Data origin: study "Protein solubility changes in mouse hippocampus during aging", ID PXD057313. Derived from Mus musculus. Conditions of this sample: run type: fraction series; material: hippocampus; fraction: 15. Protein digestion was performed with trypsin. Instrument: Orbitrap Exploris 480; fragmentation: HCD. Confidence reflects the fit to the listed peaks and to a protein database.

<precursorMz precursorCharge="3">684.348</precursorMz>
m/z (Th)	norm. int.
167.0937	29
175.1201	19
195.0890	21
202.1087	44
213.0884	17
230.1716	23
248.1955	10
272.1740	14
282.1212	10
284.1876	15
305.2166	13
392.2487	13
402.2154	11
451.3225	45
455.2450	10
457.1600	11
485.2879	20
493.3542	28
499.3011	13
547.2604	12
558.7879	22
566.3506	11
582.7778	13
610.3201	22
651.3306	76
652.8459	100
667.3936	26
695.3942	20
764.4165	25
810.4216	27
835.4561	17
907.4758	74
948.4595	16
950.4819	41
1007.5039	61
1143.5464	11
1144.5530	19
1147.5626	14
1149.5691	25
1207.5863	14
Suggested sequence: [TMTpro]-SSGDLADGHPDEDK[TMTpro]
ID confidence: 99%
Also possible: nothing close
Molecular formula: C73[13C]14H137N19[15N]4O33
Share of listed intensity explained: 51%
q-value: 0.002
Source protein: Transmembrane protein 278 (Tmem278, Q3TYP4)
Protein positions: 154-167
Measured neutral mass: 2050.022 Da
Marked peaks: 651.3306 b4, 907.4758 y5, 1007.5039 b8, 451.3225 y1, 950.4819 b7, 167.0937 GH-CO internal, 810.4216 y4, 764.4165 b5, 195.0890 GH internal, 695.3942 y3, 1144.5530 b9, 213.0884 PD internal, 835.4561 b6, 305.2166 tag ion, 392.2487 b1, 457.1600 PDED internal, 566.3506 y2